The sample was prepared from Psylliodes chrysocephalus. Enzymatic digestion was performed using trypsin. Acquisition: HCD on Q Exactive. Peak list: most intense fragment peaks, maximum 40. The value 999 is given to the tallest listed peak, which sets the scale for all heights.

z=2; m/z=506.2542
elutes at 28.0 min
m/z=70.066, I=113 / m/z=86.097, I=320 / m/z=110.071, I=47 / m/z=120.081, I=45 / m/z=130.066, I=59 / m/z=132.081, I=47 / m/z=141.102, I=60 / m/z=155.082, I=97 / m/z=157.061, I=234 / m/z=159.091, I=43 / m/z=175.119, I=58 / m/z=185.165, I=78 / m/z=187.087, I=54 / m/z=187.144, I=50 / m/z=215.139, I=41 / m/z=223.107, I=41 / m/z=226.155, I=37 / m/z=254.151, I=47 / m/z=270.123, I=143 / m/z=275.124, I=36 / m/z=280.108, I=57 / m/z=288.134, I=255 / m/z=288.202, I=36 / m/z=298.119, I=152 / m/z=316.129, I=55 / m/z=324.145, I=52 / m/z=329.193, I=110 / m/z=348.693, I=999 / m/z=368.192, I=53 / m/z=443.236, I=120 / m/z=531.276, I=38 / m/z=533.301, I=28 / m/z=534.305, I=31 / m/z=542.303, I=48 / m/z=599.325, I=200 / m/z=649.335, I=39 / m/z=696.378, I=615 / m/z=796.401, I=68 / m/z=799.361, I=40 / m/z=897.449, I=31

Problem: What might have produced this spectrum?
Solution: EWPGVNPGR [99%]

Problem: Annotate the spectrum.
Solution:
y1: 175.119
y3: 329.193
y4: 443.236
y5: 542.303
y6: 599.325
y7: 696.378
y7^2+: 348.693
b2: 316.129
b2-H2O: 298.119
a2: 288.134
int. PG: 155.082
int. PGV: 254.151
int. PGVN: 368.192
Imm-P: 70.066
Imm-W: 159.091

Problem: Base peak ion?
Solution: m/z 348.693 = y7^2+; the last 7 residues (PGVNPGR), charge 2+.

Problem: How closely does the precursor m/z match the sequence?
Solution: The theoretical m/z is 506.2540, which gives an error of +0.5 ppm.

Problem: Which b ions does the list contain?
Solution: b2.